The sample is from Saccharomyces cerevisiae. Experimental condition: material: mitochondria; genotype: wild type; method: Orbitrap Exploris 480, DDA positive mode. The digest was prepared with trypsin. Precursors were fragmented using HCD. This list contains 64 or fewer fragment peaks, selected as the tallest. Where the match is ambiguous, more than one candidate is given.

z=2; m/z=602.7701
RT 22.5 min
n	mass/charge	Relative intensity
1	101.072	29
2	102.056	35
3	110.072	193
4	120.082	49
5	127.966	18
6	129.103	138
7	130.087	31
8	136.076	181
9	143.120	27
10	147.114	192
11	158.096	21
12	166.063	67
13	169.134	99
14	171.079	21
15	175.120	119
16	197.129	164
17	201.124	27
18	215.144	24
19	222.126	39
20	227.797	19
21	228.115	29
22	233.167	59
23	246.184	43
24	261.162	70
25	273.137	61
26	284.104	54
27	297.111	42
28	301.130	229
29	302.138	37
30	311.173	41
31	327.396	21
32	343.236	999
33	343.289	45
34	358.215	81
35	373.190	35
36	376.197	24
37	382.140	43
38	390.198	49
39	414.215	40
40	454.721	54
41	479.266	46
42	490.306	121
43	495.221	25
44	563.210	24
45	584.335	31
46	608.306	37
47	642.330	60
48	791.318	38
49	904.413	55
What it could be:
* YHIIDHEYD (confident, 98%)
Mods: none; Precursor error: +5.0 ppm; Bonds covered: 5 of 8; Measured neutral mass: 1203.526 Da; Cleavage: one end was not made by the enzyme; Stretches of unproven order: Y1-H2, I4-D5, Y8-D9
Fragment matches:
- E immonium, 102.056
- H immonium, 110.072
- Y immonium, 136.076
- a(2), 273.137
- y(2), 297.111
- b(2), 301.130
- DHE internal, 382.140
- b(6)++, 390.198
- b(3), 414.215
- b(7)++, 454.721
- HIID internal, 479.266
- IDHE internal, 495.221
- y(4), 563.210
- b(5), 642.330
- y(6), 791.318
- y(7), 904.413